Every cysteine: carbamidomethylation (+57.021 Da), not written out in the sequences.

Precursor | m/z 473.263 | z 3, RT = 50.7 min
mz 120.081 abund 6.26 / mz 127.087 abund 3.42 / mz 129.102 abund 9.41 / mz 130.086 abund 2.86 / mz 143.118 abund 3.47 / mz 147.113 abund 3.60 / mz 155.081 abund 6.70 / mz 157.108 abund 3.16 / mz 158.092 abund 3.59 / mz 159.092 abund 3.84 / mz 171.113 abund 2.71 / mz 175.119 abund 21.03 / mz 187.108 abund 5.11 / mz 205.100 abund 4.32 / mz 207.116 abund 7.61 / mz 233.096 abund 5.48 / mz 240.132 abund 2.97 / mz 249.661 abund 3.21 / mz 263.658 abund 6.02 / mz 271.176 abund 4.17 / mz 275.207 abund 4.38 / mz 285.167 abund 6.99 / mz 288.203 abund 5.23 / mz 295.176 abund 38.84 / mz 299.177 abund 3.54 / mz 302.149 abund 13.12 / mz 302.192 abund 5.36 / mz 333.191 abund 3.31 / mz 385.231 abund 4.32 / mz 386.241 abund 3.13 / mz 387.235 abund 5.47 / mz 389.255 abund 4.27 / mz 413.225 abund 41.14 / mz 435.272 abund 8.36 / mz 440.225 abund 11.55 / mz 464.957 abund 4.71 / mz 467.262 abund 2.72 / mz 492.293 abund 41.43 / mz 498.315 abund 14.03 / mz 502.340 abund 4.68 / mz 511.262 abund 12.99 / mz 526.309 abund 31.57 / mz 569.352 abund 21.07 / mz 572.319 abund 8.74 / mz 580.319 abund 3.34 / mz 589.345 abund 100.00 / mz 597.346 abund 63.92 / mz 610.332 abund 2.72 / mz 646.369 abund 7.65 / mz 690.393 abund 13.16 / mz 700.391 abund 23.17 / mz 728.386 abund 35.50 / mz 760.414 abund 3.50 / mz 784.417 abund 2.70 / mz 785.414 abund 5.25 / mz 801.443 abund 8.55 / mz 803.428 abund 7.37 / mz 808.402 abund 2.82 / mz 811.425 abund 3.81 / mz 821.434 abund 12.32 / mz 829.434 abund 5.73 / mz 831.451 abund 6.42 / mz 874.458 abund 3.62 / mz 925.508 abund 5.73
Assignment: RQQLAMTPGFLR 0.99
Calculated mass: 1416.7660 Da; Share of listed intensity explained: 82%; Stretches of unproven order: R1-Q2
Interpreted peaks: y5 at 589.345, b5 at 597.346, y4 at 492.293, b3 at 413.225, y5++ at 295.176, b6 at 728.386, b4 at 526.309, a6 at 700.391, a5 at 569.352, y1 at 175.119, a4 at 498.315, y6 at 690.393, internal PGF at 302.149, y7 at 821.434, y5-NH3 at 572.319, a7 at 801.443, y3 at 435.272, b3++ at 207.116, y7-H2O at 803.428, b2 at 285.167, internal PG at 155.081, immonium F at 120.081, b4++ at 263.658, b7 at 829.434, internal MT at 233.096, y2 at 288.203, internal GF at 205.100, a3 at 385.231, y2-NH3 at 271.176, b7-H2O at 811.425, y8-H2O at 874.458, y1-NH3 at 158.092, b5++ at 299.177, internal PG-CO at 127.087, b5-NH3 at 580.319, y1-H2O at 157.108, prec-H2O+++ at 467.262

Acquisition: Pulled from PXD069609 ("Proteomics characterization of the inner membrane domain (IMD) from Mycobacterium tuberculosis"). The material is from Mycobacterium tuberculosis TBR27. Membrane domains of Mycobacterium tuberculosis were separated by sucrose density gradient into the inner membrane domain (IMD) and the conventional plasma membrane-cell wall fraction (PM-CW). Proteomes were compared in biological triplicates. A separate IP experiment used PyrD-HA to purify IMD vesicles, with wild-type as negative control. Proteolysis was carried out with trypsin. The mass spectrometer used for acquisition was Q Exactive.